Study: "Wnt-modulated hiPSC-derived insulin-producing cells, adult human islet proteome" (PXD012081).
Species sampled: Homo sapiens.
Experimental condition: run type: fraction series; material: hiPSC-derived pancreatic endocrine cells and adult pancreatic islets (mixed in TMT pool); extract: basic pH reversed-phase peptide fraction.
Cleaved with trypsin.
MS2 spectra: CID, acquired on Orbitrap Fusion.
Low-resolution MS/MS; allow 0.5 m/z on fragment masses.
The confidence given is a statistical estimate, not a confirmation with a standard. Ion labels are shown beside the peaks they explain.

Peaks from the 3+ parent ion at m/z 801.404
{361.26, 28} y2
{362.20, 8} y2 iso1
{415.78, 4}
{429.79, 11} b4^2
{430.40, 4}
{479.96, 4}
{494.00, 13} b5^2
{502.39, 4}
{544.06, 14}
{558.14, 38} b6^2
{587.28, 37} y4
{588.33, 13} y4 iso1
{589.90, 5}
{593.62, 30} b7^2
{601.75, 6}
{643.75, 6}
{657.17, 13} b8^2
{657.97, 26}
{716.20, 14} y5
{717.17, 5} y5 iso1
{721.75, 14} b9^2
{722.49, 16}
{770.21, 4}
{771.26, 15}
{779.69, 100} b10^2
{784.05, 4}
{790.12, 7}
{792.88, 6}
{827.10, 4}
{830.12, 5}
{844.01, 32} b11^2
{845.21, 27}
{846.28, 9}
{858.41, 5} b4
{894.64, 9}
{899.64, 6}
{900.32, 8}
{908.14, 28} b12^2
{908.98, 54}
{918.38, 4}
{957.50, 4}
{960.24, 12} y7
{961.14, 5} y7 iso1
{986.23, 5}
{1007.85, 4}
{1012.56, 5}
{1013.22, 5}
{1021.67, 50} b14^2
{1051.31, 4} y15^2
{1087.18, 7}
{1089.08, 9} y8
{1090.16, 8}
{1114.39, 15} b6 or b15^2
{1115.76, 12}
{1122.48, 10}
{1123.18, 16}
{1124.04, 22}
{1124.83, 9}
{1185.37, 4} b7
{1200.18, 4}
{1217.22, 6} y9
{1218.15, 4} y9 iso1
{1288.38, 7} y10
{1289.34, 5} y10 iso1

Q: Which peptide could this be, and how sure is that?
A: (+229.16)-AK(+229.16)AEQQAQEDEEPEWR
Posterior probability: 0.99

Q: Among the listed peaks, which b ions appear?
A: b4, b5, b6, b7, b8, b9, b10, b11, b12 and b14.

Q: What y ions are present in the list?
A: y2, y4, y5, y7, y8, y9, y10 and y15.

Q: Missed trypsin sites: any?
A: missed=1; after K2.